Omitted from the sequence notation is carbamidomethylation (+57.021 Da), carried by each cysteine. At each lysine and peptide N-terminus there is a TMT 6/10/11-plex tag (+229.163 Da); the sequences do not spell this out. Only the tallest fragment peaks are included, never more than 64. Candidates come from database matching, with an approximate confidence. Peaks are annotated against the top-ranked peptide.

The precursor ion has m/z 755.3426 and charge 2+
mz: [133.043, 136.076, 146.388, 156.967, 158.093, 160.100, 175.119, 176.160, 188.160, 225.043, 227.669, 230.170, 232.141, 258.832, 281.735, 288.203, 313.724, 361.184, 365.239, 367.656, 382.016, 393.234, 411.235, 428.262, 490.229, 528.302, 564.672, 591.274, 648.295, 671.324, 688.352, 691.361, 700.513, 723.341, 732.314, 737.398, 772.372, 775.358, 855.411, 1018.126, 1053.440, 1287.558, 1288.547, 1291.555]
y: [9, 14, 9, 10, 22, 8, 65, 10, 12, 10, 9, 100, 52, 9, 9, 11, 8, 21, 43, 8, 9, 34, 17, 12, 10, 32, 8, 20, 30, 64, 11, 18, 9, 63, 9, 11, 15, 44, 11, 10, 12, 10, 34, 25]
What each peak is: 175.119: y1 +R | 232.141: y2 +G | 361.184: y3 +E | 490.229: y4 +E | 591.274: y5 +T | 393.234: b1 +Y | 671.324: b3 +YD | 772.372: b4 +T | 158.093: y1-NH3 | 775.358: y7-CH4SO | 855.411: b5-CH4SO | 365.239: a1 | 528.302: a2 | 723.341: precursor-CH4SO++ | 136.076: Y immonium | 230.170: tag ion
Peptide: YYDTM[+15.9949]TEEGR
Conf.: 0.99
Monoisotopic mass: 1508.6656 Da; Matched intensity: 64%; Bond coverage: 8 of 9; Source protein: Sodium/potassium/calcium exchanger 2 (Slc24a2, Q8BUN9); Protein positions: 370-379; Organism: Mus musculus; Precursor neutral mass: 1508.671 Da

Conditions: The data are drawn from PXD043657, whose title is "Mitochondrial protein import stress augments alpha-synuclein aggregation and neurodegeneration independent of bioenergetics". The sample was sourced from Mus musculus. Conditions of this sample: material: spinal cord, Triton X-100 insoluble fraction; extract: 0.5% Triton X-100 insoluble fraction. Digested with trypsin. MS instrument: Orbitrap Fusion Lumos.